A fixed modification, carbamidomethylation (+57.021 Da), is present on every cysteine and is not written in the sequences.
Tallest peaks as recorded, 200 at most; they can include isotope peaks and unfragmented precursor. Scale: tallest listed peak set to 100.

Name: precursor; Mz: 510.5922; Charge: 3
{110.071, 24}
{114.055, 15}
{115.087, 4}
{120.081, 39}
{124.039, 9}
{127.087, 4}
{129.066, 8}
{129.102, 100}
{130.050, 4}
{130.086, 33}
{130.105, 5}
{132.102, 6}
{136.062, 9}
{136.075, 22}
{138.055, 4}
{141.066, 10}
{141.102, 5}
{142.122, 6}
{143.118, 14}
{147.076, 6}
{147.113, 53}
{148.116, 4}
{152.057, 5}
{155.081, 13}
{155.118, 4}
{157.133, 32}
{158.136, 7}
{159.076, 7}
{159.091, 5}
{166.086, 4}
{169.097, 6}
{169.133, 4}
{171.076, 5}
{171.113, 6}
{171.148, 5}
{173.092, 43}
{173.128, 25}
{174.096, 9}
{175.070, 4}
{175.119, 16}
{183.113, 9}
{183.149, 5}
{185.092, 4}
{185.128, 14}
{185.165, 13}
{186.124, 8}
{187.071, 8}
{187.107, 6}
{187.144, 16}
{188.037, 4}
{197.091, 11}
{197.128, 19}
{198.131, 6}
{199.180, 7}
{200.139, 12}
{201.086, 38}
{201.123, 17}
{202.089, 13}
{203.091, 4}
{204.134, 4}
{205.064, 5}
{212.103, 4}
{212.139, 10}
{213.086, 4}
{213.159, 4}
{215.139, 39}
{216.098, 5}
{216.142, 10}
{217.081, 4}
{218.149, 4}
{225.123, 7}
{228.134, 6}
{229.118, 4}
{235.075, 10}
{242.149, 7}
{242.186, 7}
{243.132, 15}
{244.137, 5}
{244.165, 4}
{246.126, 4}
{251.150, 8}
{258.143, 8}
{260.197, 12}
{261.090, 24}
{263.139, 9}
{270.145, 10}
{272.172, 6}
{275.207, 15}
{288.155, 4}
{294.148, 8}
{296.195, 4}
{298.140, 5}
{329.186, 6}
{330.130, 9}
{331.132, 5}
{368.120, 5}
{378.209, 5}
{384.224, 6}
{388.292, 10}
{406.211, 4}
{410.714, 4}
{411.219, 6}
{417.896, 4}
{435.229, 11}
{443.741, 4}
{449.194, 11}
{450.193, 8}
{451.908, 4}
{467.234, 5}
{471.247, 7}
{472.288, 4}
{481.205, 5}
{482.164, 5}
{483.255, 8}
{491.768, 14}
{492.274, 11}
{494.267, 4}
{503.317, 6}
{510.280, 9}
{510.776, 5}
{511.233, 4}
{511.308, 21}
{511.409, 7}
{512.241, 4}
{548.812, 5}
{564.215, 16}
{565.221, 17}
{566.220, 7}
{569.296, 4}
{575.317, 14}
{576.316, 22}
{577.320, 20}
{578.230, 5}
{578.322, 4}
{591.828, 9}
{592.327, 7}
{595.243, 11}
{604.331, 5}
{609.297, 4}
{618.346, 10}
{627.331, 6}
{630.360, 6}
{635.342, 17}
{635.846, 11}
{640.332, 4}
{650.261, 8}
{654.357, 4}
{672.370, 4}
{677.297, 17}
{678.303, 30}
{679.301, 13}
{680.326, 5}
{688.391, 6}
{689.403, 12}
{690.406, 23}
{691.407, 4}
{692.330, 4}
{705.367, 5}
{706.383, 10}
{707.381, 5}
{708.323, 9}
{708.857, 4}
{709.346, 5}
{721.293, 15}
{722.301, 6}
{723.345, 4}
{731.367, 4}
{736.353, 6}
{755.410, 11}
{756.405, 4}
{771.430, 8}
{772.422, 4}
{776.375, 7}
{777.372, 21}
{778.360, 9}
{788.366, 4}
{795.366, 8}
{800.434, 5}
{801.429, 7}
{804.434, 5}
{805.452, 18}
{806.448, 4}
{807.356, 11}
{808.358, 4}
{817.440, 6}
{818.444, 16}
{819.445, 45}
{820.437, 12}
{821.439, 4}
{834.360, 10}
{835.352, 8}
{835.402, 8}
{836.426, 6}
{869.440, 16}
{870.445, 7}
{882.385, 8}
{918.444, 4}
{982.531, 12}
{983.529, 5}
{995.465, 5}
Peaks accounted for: y1 = 147.113, y2 = 275.207, y3 = 388.292, y4 = 503.317, y5 = 618.346, y6 = 755.410, y6(2+) = 378.209, y7 = 869.440, y7(2+) = 435.229, y8 = 982.531, y8(2+) = 491.768, y10(2+) = 591.828, y11(2+) = 635.342, y12(2+) = 708.857, b1 = 114.055, b2 = 261.090, b12(2+) = 692.330, y1-H2O = 129.102, y1-NH3 = 130.086, y8-NH3(2+) = 483.255, b2-CH4SO = 197.091, immonium H = 110.071, y1-H2O+i = 130.105, y1+i = 148.116, y8(2+)+i = 492.274, y10(2+)+i = 592.327, y11(2+)+i = 635.846, y7+i = 870.445, y8+i = 983.529
Rank 1: (+42.01)-AM(+15.99)SSILNHDDIKK
Confidence in the match: 99%
Molecular formula: C64H108N18O23S
Theoretical neutral mass: 1528.7555 Da
Mass error: -0.5 ppm
Bond coverage: 11 of 12
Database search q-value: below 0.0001
From protein: Parvalbumin 6 isoform X1 (pvalb6, A0AC58IIH2)
Residues: 95-107
Measured neutral mass: 1528.755 Da

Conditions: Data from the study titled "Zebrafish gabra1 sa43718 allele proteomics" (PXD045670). Taxon: Danio rerio. The protein sample was treated with trypsin for digestion. Tandem mass spectra were obtained on Q Exactive.